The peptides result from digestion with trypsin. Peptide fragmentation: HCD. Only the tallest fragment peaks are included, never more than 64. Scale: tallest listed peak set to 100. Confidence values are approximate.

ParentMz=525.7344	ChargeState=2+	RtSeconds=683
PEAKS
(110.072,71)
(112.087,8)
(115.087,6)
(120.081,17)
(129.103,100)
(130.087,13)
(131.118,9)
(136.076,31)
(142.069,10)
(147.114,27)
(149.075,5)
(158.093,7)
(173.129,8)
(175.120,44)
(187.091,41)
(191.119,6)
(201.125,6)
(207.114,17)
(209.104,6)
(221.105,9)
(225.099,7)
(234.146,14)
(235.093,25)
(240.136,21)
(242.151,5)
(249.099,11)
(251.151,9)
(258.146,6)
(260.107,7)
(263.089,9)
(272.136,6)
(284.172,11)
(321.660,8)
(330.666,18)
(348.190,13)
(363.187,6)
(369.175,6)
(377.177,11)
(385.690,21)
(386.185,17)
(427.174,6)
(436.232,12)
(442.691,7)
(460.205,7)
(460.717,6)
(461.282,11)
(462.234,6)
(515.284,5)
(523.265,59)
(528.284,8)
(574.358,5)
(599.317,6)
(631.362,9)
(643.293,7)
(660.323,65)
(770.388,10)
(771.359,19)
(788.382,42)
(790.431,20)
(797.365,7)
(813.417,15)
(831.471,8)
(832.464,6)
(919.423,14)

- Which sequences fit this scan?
  MMQHSFNR
Confidence in the match: high

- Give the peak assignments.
  110.07 immonium H, 660.32 y5, 523.27 y4, 175.12 y1, 788.38 y6, 235.09 a2, 385.69 y6-H2O++, 771.36 y6-NH3, 330.67 y5++, 386.19 y6-NH3++, 120.08 immonium F, 919.42 y7, 436.23 y3, 263.09 b2, 112.09 immonium R-NH3, 321.66 y5-H2O++, 643.29 y5-NH3, 225.10 int HS, 260.11 int MQ, 158.09 y1-NH3, 272.14 y2-NH3